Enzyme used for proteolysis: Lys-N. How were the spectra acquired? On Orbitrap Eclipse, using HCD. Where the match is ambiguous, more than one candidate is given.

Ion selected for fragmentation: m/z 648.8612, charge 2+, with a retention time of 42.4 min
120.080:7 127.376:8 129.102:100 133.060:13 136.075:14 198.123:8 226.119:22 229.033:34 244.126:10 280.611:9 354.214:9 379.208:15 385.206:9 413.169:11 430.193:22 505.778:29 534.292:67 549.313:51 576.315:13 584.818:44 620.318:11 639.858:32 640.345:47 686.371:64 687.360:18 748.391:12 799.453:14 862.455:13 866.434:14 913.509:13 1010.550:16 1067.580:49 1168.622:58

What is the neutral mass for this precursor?
1295.708 Da, the result of (m/z minus 1.00728) times 2.

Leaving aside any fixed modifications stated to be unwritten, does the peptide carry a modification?
No modification to report.

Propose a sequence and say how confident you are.
* KTGPNLHGLFGR, probability 99%

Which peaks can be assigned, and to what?
379.208 → y3
549.313 → y5
686.371 → y6
799.453 → y7
913.509 → y8
1010.550 → y9
505.778 → y9²⁺
1067.580 → y10
534.292 → y10²⁺
1168.622 → y11
584.818 → y11²⁺
639.858 → p-H2O²⁺
640.345 → p-NH3²⁺
120.080 → imm(F)

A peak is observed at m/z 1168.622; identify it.
Peak at m/z 1168.622, assigned y11: the last 11 residues (TGPNLHGLFGR), charge 1+.

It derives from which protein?
Cytochrome c (CYCS, P99999), residues 28 to 39; number of other genes with the same peptide: 2.

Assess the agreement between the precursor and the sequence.
Expected m/z 648.8622; deviation -1.5 ppm.